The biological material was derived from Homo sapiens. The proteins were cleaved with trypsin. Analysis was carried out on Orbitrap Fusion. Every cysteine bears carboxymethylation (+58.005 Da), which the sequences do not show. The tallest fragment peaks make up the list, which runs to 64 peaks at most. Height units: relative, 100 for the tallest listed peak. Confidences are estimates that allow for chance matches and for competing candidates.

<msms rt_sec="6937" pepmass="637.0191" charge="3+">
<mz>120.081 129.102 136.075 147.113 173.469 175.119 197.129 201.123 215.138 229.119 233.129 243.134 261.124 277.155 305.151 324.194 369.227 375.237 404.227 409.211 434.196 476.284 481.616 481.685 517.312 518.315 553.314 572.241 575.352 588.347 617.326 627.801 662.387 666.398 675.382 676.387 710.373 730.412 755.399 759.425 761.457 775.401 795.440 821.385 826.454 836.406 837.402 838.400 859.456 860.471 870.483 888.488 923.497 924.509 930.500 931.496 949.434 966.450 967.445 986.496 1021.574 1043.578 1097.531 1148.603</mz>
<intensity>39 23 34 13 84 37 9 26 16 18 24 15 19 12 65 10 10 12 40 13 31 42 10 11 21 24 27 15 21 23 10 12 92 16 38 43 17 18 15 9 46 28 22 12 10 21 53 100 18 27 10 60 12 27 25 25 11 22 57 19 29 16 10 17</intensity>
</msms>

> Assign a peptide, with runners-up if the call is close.
KLQEFELPYVSVTSLR
Certainty: very strong
Other possibilities: none

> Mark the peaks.
175.119 -> y(1), 375.237 -> y(3), 476.284 -> y(4), 575.352 -> y(5), 662.387 -> y(6), 761.457 -> y(7), 924.509 -> y(8), 1021.574 -> y(9), 775.401 -> b(6), 888.488 -> b(7), 1148.603 -> b(9), 870.483 -> b(7)-H2O, 859.456 -> b(15)-NH3(2+), 120.081 -> imm(F), 136.075 -> imm(Y)

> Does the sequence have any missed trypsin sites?
Missed cleavages: 1; C-terminal to K1.